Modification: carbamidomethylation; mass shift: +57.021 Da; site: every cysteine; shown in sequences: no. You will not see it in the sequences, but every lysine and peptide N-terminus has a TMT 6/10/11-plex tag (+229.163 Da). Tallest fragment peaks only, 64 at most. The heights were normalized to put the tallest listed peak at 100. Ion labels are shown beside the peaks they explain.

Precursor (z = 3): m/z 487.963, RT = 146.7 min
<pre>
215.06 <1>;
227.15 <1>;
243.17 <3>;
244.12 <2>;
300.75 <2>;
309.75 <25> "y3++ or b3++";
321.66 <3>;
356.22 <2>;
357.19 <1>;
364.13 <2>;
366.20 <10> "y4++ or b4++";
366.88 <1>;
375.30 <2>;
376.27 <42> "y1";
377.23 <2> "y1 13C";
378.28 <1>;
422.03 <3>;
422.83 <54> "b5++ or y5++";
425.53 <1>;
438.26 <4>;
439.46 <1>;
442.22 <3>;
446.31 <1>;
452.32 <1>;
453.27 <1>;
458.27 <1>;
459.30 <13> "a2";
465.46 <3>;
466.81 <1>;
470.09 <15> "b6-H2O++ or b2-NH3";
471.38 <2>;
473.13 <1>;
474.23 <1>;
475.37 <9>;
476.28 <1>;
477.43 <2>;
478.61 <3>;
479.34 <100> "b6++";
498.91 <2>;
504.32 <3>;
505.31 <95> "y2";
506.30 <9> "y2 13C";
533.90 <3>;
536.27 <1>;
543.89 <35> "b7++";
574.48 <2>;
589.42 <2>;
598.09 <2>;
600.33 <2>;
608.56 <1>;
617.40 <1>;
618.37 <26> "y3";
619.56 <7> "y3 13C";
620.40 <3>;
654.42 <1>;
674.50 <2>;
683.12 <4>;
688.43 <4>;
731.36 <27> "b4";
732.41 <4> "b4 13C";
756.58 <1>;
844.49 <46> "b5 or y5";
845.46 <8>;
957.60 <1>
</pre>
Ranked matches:
1. EQMLLLEK: likely
2. CIDILIEK: unlikely

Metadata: Taxon: Homo sapiens. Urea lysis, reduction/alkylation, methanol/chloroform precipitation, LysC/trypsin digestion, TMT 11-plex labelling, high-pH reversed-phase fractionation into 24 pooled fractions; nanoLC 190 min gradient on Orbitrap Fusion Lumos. Proteolytic enzyme: trypsin. Spectra were recorded on Orbitrap Fusion Lumos using CID fragmentation. Fragments were measured at unit resolution, so match them within 0.5 m/z.